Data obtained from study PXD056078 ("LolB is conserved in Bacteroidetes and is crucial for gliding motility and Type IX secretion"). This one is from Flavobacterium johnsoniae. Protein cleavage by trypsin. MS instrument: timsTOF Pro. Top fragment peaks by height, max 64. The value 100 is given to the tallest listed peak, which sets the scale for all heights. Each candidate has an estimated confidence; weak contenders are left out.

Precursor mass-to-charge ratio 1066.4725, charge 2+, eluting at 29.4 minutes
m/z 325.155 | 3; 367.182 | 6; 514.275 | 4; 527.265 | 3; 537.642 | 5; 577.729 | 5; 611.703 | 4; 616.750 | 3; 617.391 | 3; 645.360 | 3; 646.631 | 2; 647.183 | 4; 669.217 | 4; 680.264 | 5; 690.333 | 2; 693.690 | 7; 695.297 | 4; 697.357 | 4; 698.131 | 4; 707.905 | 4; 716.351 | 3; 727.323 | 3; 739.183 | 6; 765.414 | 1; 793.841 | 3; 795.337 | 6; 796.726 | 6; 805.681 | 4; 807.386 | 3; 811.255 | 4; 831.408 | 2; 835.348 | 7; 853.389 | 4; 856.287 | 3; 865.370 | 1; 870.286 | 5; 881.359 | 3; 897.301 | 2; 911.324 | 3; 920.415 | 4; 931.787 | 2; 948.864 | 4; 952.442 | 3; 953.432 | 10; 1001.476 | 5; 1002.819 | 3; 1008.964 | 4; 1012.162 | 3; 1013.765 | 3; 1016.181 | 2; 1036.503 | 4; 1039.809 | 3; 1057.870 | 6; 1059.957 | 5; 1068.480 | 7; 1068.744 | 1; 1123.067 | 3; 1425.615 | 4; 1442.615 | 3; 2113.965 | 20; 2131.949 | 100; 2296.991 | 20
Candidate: NINGQYYNTSM[Oxidation]NTTFGYK, 90%
Mods: oxidation on M11 | Elemental formula: C93H134N24O32S | Precursor error: -0.6 ppm | Share of listed intensity explained: 36% | Source protein: Iron complex outermembrane recepter protein (SAMN05444388_10372, A0A1M5KGD8) | Protein positions: 250-267 | Taxon: Flavobacterium johnsoniae | Neutral mass: 2130.930 Da
Ion assignments:
b3-NH3+ 325.155
y4+ 514.275
b5+ 527.265
b6+ 690.333
y6+ 716.351
b7+ 853.389
b9+ 1068.480
y12-NH3+ 1425.615
y12+ 1442.615
prec+ 2131.949